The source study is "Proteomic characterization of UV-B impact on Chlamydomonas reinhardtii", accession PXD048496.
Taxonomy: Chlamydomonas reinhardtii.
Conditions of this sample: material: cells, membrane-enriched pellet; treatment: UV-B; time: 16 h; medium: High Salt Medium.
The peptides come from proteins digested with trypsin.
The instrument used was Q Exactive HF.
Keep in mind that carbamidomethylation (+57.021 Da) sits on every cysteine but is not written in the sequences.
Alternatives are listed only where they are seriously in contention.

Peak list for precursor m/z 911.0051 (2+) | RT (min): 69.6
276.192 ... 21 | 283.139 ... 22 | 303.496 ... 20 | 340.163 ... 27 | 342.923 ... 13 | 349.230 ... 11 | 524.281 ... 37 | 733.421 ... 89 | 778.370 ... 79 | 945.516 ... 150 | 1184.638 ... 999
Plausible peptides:
- LAGPGQLPAAPDGVALAFR (60%)
- other (40%)
Observed mass: 1819.996 Da
Fragment ions: internal PGQ (283.14) | internal GPGQ (340.16) | b_6+ (524.28) | y_7+ (733.42) | y_9+ (945.52) | y_12+ (1184.64)